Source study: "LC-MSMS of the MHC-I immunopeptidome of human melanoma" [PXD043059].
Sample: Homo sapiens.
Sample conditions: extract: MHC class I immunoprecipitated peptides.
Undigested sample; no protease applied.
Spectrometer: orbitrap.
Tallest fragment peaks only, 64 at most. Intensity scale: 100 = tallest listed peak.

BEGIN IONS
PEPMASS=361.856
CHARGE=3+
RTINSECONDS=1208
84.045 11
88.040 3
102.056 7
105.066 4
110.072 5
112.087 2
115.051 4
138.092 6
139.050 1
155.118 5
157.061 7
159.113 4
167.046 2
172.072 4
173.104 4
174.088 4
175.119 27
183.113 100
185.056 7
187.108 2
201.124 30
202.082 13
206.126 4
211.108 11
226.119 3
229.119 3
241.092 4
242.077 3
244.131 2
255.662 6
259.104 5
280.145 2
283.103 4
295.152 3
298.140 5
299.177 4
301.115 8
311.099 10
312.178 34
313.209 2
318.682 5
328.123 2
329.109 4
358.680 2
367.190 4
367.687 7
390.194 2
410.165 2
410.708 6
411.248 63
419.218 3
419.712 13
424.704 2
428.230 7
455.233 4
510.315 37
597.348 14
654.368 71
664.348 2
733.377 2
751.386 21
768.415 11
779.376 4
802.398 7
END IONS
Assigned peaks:
ion	m/z
y(6)	654.368
y(3)	411.248
y(4)	510.315
y(2)	312.178
a(2)	201.124
y(1)	175.119
y(7)-NH3	751.386
y(5)	597.348
y(8)-NH3(2+)	419.712
SN internal	202.082
b(2)-H2O	211.108
imm E-H2O	84.045
y(7)	768.415
y(8)(2+)	428.230
a(1)	102.056
y(4)(2+)	255.662
SNG internal	259.104
b(3)-H2O	298.140
imm H	110.072
y(6)-H2O(2+)	318.682
y(3)(2+)	206.126
b(9)(2+)	455.233
VS-CO internal	159.113
y(5)(2+)	299.177
NG internal	172.072
SNG-H2O internal	241.092
SN-CO internal	174.088
y(8)-H2O(2+)	419.218
GSV-H2O internal	226.119
b(2)	229.119
y(2)-NH3	295.152
VS internal	187.108
imm R-NH3	112.087
GSV internal	244.131
Suggested sequence: EVSNGSVVHR
ID confidence: 99%
Next best: none found
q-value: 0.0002
Source protein: Zinc finger MYM-type protein 3 (ZMYM3, Q14202)
Measured neutral mass: 1082.546 Da